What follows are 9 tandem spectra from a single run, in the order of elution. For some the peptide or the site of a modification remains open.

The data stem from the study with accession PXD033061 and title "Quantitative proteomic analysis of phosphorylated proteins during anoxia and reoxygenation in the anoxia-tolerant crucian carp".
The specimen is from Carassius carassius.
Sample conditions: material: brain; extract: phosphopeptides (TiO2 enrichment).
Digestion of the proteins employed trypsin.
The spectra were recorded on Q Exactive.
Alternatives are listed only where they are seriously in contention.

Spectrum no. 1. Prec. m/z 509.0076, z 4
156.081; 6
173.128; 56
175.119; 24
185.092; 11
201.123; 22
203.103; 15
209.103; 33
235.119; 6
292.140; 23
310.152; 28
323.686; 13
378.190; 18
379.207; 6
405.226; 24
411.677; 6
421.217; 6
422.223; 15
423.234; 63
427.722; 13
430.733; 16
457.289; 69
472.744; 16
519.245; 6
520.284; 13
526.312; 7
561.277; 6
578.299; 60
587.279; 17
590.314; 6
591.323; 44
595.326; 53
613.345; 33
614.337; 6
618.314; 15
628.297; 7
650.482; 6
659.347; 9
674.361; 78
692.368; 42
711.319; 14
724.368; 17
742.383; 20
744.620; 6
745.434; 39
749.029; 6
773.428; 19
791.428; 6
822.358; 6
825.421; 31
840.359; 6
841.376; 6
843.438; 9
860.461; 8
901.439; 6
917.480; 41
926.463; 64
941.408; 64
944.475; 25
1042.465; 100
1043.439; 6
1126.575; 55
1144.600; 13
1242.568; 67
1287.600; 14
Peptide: AHTLPATVSLTTESS(+79.97)PGKR (good, 90%); alternatively AHTLPATVSLTTES(+79.97)SPGKR (speculative, 10%)
The site of the modification is ambiguous.
Modified residues: phosphorylation on S15; Chemical formula: C83H142N25O32P; Precursor mass error: +1.1 ppm
Marked peaks, taking the likeliest candidate: 173.128 -> internal TV-CO, 175.119 -> y1, 185.092 -> internal TT-H2O, 201.123 -> internal TV, 203.103 -> internal TT, 209.103 -> b2, 292.140 -> b3-H2O, 310.152 -> b3, 405.226 -> b4-H2O, 411.677 -> y7-H2O++, 422.223 -> y8-H3PO4++, 423.234 -> b4, 430.733 -> b9-H2O++, 457.289 -> y4, 472.744 -> y9-H3PO4++, 520.284 -> b5, 526.312 -> y5-H3PO4, 591.323 -> b6, 613.345 -> y6-H3PO4, 674.361 -> b7-H2O, 692.368 -> b7, 711.319 -> y6, 742.383 -> y7-H3PO4, 773.428 -> b8-H2O, 791.428 -> b8, 822.358 -> y7-H2O, 840.359 -> y7, 843.438 -> y8-H3PO4, 860.461 -> b9-H2O, 941.408 -> y8, 944.475 -> y9-H3PO4, 1042.465 -> y9, 1144.600 -> y11-H3PO4, 1242.568 -> y11

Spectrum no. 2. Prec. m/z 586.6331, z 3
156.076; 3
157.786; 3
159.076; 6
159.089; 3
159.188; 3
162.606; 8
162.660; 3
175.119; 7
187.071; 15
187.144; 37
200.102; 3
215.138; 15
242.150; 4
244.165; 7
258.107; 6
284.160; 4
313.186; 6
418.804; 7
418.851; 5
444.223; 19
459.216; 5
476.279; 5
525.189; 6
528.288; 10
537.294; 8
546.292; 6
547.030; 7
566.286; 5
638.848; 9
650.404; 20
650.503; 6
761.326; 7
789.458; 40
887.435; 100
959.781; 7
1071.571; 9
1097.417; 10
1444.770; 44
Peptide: ADASTLQAIPGPPKS(+79.97)PK (good, 90%)
Modified residues: phosphorylation on S15; Chemical formula: C74H125N20O27P; Precursor mass error: +0.8 ppm
Marked peaks: 159.076 -> a2, 187.071 -> b2, 187.144 -> internal TL-CO, 200.102 -> internal QA, 215.138 -> internal TL, 242.150 -> internal LQ, 244.165 -> y2, 258.107 -> b3, 313.186 -> y3-H3PO4, 444.223 -> y8++, 789.458 -> y8-H3PO4, 887.435 -> y8

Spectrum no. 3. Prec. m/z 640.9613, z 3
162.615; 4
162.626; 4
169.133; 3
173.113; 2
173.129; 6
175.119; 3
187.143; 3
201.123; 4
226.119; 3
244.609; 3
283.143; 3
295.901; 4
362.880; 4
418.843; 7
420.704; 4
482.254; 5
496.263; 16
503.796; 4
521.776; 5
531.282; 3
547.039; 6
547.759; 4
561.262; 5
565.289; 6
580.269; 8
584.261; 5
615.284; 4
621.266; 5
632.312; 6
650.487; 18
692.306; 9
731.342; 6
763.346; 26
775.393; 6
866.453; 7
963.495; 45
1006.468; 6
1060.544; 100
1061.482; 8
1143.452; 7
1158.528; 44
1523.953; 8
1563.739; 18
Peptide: MPSSFAAAPPSTIS(+79.97)PHSR (good, 90%)
Modified residues: phosphorylation on S14; Chemical formula: C80H126N23O28PS; Precursor mass error: +1.0 ppm
Marked peaks: 175.119 -> y1, 283.143 -> y5-H3PO4++, 482.254 -> y9-H3PO4++, 496.263 -> y4, 565.289 -> y5-H3PO4, 615.284 -> y11++, 621.266 -> b6, 692.306 -> b7, 763.346 -> b8, 866.453 -> y8-H3PO4, 963.495 -> y9-H3PO4, 1060.544 -> y10-H3PO4, 1061.482 -> y9, 1158.528 -> y10

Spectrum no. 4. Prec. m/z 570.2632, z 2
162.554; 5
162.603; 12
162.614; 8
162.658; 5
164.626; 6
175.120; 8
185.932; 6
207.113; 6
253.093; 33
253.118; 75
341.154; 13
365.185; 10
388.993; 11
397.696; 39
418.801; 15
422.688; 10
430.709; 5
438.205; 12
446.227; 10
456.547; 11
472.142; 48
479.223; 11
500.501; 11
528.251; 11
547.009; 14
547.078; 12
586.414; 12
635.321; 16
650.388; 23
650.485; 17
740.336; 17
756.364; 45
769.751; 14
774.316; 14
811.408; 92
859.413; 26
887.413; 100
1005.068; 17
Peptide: no reliable match

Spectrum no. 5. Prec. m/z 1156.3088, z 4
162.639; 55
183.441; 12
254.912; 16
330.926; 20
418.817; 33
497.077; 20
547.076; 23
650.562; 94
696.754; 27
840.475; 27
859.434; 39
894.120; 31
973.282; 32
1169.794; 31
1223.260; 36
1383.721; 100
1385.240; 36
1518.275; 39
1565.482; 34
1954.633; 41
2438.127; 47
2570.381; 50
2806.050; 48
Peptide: none found

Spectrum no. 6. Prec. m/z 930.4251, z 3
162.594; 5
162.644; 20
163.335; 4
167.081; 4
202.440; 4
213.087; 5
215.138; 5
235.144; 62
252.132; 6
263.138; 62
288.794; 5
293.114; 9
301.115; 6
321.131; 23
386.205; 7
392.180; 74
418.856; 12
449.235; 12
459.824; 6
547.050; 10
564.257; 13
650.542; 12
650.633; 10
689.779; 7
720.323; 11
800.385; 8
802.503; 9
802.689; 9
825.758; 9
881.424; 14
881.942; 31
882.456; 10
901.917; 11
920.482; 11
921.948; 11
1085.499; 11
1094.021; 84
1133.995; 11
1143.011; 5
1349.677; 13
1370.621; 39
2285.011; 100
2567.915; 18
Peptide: unknown

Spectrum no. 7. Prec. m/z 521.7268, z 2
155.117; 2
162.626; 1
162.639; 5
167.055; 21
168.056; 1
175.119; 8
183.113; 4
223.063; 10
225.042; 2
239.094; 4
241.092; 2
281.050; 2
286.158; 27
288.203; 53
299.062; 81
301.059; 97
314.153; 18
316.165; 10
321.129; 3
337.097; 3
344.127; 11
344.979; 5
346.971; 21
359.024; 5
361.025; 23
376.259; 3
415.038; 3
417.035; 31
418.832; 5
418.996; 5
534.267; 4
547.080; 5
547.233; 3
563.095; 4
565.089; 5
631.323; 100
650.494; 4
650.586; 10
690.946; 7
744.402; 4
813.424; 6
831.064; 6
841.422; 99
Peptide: MS(+79.97)LPMDIR (good, 95%)
Modified residues: phosphorylation on S2; Chemical formula: C40H72N11O15PS2; Precursor mass error: +0.2 ppm
Marked peaks: 175.119 -> y1, 288.203 -> y2, 314.153 -> b3-H3PO4, 316.165 -> y5++, 344.127 -> internal PMD, 534.267 -> y4, 631.323 -> y5, 744.402 -> y6, 813.424 -> y7-H3PO4

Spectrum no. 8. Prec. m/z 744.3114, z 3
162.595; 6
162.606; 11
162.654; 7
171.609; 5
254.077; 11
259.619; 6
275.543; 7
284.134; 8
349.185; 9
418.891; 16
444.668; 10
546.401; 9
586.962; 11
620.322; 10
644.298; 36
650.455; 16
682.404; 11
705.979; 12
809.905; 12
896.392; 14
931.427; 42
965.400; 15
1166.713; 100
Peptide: unassigned

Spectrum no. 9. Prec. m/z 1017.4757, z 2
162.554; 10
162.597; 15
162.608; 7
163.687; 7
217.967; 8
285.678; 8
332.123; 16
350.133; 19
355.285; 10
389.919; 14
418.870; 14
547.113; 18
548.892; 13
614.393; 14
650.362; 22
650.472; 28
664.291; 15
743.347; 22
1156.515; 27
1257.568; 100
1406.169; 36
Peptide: unknown